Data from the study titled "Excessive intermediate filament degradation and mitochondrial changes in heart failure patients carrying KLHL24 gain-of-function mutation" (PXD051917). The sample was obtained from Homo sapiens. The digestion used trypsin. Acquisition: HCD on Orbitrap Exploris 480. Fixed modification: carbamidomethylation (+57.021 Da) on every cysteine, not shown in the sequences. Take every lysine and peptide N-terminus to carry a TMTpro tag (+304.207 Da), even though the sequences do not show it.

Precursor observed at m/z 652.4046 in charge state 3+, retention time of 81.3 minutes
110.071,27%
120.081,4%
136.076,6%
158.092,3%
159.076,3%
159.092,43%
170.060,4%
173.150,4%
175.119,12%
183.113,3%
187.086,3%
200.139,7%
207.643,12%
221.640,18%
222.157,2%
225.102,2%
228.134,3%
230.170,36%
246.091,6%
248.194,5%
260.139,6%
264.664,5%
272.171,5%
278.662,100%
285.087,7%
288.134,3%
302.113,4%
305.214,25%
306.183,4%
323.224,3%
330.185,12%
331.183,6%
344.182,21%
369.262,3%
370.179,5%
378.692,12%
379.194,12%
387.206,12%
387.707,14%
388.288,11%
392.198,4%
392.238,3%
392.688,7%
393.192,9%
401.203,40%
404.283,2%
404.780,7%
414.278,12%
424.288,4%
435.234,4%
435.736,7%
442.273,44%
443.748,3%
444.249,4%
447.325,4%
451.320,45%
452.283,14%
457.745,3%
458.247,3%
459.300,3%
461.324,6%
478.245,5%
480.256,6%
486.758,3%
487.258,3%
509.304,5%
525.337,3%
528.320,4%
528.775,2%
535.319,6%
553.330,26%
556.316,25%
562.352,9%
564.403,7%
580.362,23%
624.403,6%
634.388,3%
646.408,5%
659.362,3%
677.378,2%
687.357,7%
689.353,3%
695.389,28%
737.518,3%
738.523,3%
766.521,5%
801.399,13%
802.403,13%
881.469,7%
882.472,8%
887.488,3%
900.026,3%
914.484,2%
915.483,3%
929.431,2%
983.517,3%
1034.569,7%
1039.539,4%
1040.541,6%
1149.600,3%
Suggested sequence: KAIPEEDLK (0.90)
PTMs: only the fixed ones; Monoisotopic mass: 1954.1921 Da; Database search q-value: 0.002; Taxon: Homo sapiens; Order not shown by the fragments: P4-D7
Peak labels: 305.214 = whole tag; 369.262 = b1++; 404.780 = b2++; 451.320 = y1; 461.324 = b3++; 564.403 = y2; 737.518 = b1; 1034.569 = y6
Probable second peptide in the scan: HNMNIGTWDEK (3+), giving 556.316 = b2; 580.362 = y2; 687.357 = b3; 695.389 = y3; 801.399 = b4; 881.469 = y4; 914.484 = b5; 1039.539 = y6